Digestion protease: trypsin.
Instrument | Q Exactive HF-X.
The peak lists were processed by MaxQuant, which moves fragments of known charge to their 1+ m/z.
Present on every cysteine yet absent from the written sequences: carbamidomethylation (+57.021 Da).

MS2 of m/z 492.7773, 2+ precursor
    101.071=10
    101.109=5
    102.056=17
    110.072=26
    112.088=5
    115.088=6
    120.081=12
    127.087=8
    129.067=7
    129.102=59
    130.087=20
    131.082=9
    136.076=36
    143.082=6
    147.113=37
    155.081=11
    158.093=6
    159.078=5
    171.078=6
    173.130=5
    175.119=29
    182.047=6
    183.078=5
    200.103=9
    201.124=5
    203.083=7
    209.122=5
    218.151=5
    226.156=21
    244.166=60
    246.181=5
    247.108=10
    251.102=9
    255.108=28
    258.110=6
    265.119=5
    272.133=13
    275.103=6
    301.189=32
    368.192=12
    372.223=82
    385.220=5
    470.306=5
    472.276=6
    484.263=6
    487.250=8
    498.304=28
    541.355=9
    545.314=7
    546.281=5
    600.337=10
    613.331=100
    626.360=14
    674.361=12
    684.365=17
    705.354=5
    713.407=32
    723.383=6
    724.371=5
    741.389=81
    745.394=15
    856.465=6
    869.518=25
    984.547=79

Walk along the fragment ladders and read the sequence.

Precursor m/z 492.7773 at 2+ works out to 983.540 Da neutral mass.

Start at 19.018 (water plus a proton) and follow the y series from the C-terminus:
y1 147.113: +128.095 = K
y2 244.166: +97.053 = P
y3 301.189: +57.023 = G
y4 372.223: +71.034 = A
y5 487.250: +115.027 = D
y6 600.337: +113.087 = L/I
y8 869.518: +269.181 = possibly L/I + R
Spacing between the final y ion and MH+: 115.03 = D

b series from the N-terminal end, starting value H+ (1.007):
b2 272.133: +271.126 = possibly D + R
b3 385.220: +113.087 = L/I
b4 498.304: +113.084 = L/I
b5 613.331: +115.027 = D
b6 684.365: +71.034 = A
b7 741.389: +57.024 = G
MH+ less water exceeds the last b ion by 225.15, corresponding to possibly K + P

From b 272.133, y 869.518 and the neutral mass: 156.10 = R

The matching sequence is DRIIDAGPK, which has a calculated mass of 983.540 Da. These steps cannot tell L from I.

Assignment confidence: confident
Fragment ions:
int AG-CO	101.07
imm K	101.11
imm R-NH3	112.09
int GP-CO	127.09
int AG	129.07
y1-H2O	129.10
y1-NH3	130.09
y1	147.11
int GP	155.08
y2-H2O	226.16
y2	244.17
b2-NH3	255.11
b2	272.13
y3	301.19
b3-NH3	368.19
y4	372.22
b3	385.22
a4	470.31
precursor-NH3(2+)	484.26
y5	487.25
b4	498.30
y6	600.34
b5	613.33
b6	684.37
b7-H2O	723.38
b7-NH3	724.37
b7	741.39
y8	869.52
precursor	984.55